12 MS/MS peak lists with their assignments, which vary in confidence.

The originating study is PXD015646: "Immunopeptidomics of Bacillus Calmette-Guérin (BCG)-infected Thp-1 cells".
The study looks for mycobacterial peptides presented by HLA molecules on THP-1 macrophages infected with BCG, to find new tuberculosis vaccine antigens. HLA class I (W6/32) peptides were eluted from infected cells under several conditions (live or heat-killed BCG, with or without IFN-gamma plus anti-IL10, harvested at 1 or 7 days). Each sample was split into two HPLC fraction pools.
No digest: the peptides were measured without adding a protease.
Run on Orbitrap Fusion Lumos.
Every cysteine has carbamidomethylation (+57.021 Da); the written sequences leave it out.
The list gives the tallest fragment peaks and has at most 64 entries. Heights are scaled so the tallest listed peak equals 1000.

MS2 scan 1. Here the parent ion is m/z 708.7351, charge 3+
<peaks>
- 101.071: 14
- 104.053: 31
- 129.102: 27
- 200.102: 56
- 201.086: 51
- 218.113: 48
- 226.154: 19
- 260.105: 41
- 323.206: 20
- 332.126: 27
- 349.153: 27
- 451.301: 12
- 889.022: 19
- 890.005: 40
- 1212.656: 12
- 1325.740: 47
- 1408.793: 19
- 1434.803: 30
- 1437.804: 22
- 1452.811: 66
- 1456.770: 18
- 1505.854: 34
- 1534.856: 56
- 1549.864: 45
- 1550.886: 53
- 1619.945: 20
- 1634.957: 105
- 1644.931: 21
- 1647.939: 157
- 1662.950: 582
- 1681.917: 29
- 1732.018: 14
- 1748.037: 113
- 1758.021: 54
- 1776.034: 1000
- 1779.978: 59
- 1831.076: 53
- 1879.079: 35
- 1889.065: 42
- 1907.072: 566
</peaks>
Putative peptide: not identified
Precursor neutral mass: 2123.183 Da

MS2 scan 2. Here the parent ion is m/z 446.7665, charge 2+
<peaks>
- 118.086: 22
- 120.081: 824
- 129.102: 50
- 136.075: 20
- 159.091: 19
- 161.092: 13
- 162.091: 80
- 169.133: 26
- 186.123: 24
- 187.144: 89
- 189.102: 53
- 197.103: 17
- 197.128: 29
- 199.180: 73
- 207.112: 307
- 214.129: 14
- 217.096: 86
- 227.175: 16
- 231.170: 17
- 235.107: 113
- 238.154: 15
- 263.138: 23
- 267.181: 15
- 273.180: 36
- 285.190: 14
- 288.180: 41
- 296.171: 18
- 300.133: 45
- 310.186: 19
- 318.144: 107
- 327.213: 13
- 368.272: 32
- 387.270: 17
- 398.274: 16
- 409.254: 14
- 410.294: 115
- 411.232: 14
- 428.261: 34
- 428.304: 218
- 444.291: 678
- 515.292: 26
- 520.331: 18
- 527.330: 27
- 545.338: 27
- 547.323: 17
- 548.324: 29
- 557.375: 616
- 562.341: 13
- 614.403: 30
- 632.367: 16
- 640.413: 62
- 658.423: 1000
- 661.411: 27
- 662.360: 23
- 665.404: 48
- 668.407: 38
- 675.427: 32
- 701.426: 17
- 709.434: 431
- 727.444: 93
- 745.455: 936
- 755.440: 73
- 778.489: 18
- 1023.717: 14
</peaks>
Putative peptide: FSTLGRVL
ID confidence: very strong, 98%
Calculated mass: 891.5178 Da | Precursor neutral mass: 891.518 Da
Matched peaks: 231.170 -> y2; 387.270 -> y3; 444.291 -> y4; 557.375 -> y5; 658.423 -> y6; 745.455 -> y7; 235.107 -> b2; 662.360 -> b6; 640.413 -> y6-H2O; 727.444 -> y7-H2O; 217.096 -> b2-H2O; 318.144 -> b3-H2O; 207.112 -> a2; 214.129 -> internal-GR; 327.213 -> internal-LGR; 428.261 -> internal-TLGR; 120.081 -> imm F

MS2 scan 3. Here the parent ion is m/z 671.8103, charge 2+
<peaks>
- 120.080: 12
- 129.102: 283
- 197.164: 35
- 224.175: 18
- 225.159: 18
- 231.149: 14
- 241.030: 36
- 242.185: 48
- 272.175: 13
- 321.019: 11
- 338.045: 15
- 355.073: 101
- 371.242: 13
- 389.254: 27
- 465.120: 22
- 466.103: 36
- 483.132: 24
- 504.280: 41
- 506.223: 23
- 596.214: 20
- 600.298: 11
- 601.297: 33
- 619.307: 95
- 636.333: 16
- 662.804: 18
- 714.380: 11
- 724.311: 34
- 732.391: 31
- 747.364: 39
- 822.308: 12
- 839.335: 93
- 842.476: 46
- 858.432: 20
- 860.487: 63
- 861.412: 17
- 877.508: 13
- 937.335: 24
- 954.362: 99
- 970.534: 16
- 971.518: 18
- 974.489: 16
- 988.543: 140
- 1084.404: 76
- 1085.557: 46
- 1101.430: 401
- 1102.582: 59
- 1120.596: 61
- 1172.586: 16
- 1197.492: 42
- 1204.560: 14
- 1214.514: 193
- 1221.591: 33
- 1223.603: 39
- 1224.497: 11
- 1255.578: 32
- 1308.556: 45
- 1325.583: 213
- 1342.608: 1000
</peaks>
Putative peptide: no confident match
Precursor neutral mass: 1341.606 Da

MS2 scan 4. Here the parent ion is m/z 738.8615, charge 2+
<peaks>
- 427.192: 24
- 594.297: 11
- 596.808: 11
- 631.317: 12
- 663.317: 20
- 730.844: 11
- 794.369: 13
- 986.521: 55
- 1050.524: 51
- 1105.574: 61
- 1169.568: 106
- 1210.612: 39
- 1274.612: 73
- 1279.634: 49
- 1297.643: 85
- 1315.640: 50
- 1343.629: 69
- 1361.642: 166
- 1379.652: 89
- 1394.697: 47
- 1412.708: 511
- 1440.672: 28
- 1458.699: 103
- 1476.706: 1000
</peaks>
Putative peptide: PQRM[Oxidation]GAHAGKHSSP
ID confidence: strong, 90%
Calculated mass: 1475.7052 Da | Precursor neutral mass: 1475.708 Da
Matched peaks: 427.192 -> y4; 1379.652 -> y13; 794.369 -> b7; 1050.524 -> b10; 594.297 -> b11++; 1274.612 -> b12; 1361.642 -> b13; 986.521 -> b10-CH4SO; 1169.568 -> b11-H2O; 1210.612 -> b12-CH4SO; 1297.643 -> b13-CH4SO; 1343.629 -> b13-H2O; 1476.706 -> parent

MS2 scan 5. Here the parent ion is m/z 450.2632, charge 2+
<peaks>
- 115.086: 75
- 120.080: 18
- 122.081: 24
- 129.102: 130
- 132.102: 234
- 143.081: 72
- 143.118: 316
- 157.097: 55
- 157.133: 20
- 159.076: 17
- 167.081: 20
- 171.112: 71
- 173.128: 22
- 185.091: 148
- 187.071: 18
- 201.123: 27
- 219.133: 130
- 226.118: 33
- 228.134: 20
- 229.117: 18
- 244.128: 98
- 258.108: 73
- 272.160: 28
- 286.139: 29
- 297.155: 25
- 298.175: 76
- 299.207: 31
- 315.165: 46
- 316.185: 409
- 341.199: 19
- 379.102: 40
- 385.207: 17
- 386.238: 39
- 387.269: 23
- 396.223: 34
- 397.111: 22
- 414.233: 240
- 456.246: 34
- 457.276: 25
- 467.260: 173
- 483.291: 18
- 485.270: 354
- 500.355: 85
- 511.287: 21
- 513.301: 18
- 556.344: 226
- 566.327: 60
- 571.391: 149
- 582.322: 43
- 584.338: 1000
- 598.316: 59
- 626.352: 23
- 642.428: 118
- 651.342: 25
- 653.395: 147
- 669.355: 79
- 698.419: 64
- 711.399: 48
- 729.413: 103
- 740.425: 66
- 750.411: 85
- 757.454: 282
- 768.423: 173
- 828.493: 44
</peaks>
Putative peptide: GLDKAVPSL
ID confidence: very strong, 98%
Calculated mass: 898.5124 Da | Precursor neutral mass: 898.512 Da
Matched peaks: 132.102 -> y1; 219.133 -> y2; 316.185 -> y3; 729.413 -> y7; 171.112 -> b2; 286.139 -> b3; 414.233 -> b4; 485.270 -> b5; 584.338 -> b6; 341.199 -> b7++; 768.423 -> b8; 201.123 -> y2-H2O; 298.175 -> y3-H2O; 711.399 -> y7-H2O; 396.223 -> b4-H2O; 467.260 -> b5-H2O; 566.327 -> b6-H2O; 750.411 -> b8-H2O; 143.118 -> a2; 386.238 -> a4; 457.276 -> a5; 556.344 -> a6; 740.425 -> a8; 157.097 -> internal-PS-CO; 167.081 -> internal-PS-H2O; 185.091 -> internal-PS; 229.117 -> internal-LD; 244.128 -> internal-DK; 299.207 -> internal-KAV; 315.165 -> internal-DKA

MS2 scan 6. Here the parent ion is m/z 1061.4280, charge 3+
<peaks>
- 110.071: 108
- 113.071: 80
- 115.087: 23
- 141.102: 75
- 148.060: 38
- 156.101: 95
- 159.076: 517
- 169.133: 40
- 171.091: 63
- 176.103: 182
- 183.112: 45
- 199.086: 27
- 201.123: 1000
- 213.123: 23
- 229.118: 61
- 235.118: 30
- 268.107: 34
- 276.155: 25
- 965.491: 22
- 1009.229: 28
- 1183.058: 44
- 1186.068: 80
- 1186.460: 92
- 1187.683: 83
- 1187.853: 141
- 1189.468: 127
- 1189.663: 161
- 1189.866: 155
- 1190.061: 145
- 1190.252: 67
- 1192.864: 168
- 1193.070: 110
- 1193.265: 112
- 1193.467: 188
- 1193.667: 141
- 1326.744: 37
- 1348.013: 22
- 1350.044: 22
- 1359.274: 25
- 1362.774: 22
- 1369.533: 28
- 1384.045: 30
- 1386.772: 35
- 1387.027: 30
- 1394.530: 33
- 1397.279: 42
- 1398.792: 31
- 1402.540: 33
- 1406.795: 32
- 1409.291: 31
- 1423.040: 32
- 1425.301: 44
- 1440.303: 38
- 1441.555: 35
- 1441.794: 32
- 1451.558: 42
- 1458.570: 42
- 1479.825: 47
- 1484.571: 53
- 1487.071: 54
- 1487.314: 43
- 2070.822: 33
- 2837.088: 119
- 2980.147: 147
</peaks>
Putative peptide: not identified
Precursor neutral mass: 3181.262 Da

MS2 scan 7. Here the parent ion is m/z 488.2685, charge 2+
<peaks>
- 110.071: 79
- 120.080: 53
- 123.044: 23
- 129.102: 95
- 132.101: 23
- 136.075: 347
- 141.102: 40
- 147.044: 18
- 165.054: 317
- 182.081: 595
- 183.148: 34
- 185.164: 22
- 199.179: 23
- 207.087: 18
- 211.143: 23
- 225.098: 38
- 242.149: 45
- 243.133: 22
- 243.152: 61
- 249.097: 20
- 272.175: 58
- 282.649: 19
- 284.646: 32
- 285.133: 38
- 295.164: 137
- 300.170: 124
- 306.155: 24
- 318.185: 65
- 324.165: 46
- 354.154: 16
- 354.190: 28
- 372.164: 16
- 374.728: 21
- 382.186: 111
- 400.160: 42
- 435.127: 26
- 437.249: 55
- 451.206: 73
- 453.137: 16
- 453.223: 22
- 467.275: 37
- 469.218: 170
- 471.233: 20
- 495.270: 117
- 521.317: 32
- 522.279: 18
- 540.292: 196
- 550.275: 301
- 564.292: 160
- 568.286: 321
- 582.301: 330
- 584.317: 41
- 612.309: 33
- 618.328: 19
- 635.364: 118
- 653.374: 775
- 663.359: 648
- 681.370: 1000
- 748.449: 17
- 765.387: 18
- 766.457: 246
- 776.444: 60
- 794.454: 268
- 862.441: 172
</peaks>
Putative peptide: LPFHSVIY
ID confidence: very strong, 98%
Calculated mass: 974.5226 Da | Precursor neutral mass: 974.522 Da
Matched peaks: 182.081 -> y1; 295.164 -> y2; 618.328 -> y5; 765.387 -> y6; 862.441 -> y7; 211.143 -> b2; 495.270 -> b4; 582.301 -> b5; 681.370 -> b6; 794.454 -> b7; 564.292 -> b5-H2O; 282.649 -> b5-H2O++; 663.359 -> b6-H2O; 776.444 -> b7-H2O; 183.148 -> a2; 467.275 -> a4; 653.374 -> a6; 766.457 -> a7; 207.087 -> internal-HS-H2O; 225.098 -> internal-HS; 285.133 -> internal-FH; 306.155 -> internal-HSV-H2O; 324.165 -> internal-HSV; 354.154 -> internal-FHS-H2O; 372.164 -> internal-FHS; 382.186 -> internal-PFH; 437.249 -> internal-HSVI; 469.218 -> internal-PFHS; 471.233 -> internal-FHSV; 568.286 -> internal-PFHSV; 110.071 -> imm H; 120.080 -> imm F; 136.075 -> imm Y

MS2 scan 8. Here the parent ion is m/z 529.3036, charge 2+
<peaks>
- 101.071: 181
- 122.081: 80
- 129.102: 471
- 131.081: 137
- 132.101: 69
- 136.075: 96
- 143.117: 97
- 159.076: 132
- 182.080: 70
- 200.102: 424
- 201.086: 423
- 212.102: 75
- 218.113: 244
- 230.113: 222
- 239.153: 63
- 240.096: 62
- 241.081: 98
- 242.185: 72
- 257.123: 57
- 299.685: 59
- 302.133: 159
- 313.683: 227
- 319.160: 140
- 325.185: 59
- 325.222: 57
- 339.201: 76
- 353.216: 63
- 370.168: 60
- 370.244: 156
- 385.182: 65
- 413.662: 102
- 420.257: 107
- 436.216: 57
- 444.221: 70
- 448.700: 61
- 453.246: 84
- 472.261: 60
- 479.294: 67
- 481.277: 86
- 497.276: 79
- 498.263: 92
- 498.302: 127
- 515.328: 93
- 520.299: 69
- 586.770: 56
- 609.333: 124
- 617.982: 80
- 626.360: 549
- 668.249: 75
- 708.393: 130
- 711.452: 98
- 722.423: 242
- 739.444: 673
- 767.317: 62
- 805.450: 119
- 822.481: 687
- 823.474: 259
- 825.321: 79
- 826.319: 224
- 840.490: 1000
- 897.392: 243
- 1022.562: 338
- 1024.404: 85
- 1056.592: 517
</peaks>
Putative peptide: KLQQQLTQA
ID confidence: strong, 95%
Calculated mass: 1056.5928 Da | Precursor neutral mass: 1056.593 Da
Matched peaks: 218.113 -> y2; 319.160 -> y3; 242.185 -> b2; 370.244 -> b3; 498.302 -> b4; 626.360 -> b5; 313.683 -> b5++; 739.444 -> b6; 840.490 -> b7; 200.102 -> y2-H2O; 201.086 -> y2-NH3; 302.133 -> y3-NH3; 353.216 -> b3-NH3; 481.277 -> b4-NH3; 609.333 -> b5-NH3; 722.423 -> b6-NH3; 822.481 -> b7-H2O; 711.452 -> a6; 520.299 -> parent-H2O++; 212.102 -> internal-TQ-H2O; 230.113 -> internal-TQ; 257.123 -> internal-QQ; 385.182 -> internal-QQQ; 498.263 -> internal-LQQQ; 101.071 -> imm Q

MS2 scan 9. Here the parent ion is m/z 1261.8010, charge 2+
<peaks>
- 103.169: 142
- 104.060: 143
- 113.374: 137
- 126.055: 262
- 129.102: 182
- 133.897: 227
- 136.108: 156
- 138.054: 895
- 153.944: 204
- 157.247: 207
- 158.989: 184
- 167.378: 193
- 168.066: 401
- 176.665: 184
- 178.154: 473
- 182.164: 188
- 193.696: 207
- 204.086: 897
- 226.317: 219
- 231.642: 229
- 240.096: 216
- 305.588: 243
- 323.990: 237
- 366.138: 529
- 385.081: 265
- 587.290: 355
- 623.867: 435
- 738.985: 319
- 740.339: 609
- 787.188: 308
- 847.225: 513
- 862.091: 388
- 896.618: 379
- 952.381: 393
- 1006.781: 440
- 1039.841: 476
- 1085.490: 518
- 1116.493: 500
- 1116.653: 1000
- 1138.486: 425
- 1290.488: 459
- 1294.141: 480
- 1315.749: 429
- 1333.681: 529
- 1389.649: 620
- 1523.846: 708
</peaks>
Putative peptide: none found
Precursor neutral mass: 2521.587 Da

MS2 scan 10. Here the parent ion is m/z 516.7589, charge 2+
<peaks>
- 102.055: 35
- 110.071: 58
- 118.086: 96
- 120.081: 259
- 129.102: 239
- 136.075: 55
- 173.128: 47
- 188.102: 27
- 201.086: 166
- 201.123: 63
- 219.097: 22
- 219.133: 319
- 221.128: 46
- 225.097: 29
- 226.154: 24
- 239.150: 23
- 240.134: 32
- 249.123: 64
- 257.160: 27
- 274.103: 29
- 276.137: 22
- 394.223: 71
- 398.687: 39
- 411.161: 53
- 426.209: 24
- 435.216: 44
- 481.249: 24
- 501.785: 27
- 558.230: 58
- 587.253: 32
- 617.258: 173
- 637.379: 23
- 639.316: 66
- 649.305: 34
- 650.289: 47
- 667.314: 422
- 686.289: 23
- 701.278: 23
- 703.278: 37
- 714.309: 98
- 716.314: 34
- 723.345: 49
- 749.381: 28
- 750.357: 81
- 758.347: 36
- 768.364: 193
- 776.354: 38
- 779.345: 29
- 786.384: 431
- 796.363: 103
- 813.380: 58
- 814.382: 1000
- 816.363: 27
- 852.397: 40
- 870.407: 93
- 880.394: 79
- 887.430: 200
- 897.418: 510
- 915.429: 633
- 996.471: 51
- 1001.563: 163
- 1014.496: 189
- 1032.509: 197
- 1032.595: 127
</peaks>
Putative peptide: KQHSGEFTV
ID confidence: moderate, 80%
Alternatives: KQHGDTFTV (very weak, 15%)
Another sequence also explains some of the peaks.
Precursor neutral mass: 1031.503 Da
Matched peaks (top candidate): 118.086 -> y1; 219.133 -> y2; 776.354 -> y7; 257.160 -> b2; 394.223 -> b3; 481.249 -> b4; 667.314 -> b6; 814.382 -> b7; 915.429 -> b8; 201.123 -> y2-H2O; 758.347 -> y7-H2O; 239.150 -> b2-H2O; 240.134 -> b2-NH3; 649.305 -> b6-H2O; 650.289 -> b6-NH3; 398.687 -> b7-H2O++; 897.418 -> b8-H2O; 639.316 -> a6; 786.384 -> a7; 887.430 -> a8; 1032.509 -> parent; 221.128 -> internal-FT-CO; 225.097 -> internal-HS; 249.123 -> internal-FT; 274.103 -> internal-SGE; 411.161 -> internal-HSGE; 102.055 -> imm E; 110.071 -> imm H; 120.081 -> imm F

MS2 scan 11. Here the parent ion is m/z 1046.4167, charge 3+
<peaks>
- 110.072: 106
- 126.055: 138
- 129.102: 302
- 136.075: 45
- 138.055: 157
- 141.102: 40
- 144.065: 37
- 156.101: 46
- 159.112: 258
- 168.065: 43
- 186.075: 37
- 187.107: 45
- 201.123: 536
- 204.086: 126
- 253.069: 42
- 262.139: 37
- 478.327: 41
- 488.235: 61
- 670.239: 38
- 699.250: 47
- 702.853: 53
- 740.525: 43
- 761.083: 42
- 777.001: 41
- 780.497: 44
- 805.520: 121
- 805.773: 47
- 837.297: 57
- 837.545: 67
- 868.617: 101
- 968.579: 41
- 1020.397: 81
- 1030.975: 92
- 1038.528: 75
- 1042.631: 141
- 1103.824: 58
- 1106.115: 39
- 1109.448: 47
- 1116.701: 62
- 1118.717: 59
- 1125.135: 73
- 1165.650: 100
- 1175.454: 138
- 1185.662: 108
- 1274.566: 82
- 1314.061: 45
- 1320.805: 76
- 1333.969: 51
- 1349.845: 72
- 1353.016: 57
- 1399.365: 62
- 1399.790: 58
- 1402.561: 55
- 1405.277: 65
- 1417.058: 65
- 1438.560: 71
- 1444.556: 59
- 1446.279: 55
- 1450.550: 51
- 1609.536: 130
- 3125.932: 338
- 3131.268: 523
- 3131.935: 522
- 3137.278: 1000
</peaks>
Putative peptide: unknown
Precursor neutral mass: 3136.228 Da

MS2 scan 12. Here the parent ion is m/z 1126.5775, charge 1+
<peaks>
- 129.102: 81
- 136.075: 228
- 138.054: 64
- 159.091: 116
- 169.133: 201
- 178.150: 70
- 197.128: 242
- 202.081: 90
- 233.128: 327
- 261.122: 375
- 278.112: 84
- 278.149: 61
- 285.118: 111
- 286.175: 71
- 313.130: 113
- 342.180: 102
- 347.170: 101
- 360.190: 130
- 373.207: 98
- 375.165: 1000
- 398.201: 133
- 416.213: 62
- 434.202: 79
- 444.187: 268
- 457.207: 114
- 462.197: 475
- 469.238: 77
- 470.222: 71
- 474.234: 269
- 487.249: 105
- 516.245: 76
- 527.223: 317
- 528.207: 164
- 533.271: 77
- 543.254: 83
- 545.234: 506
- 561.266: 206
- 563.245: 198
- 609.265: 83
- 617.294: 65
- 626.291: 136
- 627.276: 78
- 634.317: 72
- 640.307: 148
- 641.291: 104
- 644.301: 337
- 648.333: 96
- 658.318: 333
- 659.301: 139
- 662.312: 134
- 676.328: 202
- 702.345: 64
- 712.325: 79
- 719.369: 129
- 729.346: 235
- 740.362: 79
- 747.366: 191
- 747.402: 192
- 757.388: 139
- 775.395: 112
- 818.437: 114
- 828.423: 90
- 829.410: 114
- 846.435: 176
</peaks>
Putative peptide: VPYNSTLAVY
ID confidence: strong, 95%
Calculated mass: 1125.5706 Da | Precursor neutral mass: 1125.570 Da
Matched peaks: 197.128 -> b2; 360.190 -> b3; 474.234 -> b4; 561.266 -> b5; 662.312 -> b6; 775.395 -> b7; 846.435 -> b8; 543.254 -> b5-H2O; 644.301 -> b6-H2O; 757.388 -> b7-H2O; 828.423 -> b8-H2O; 829.410 -> b8-NH3; 169.133 -> a2; 533.271 -> a5; 634.317 -> a6; 747.402 -> a7; 818.437 -> a8; 286.175 -> internal-TLA; 373.207 -> internal-STLA; 375.165 -> internal-PYN; 416.213 -> internal-NSTL; 462.197 -> internal-PYNS; 563.245 -> internal-PYNST; 676.328 -> internal-PYNSTL; 136.075 -> imm Y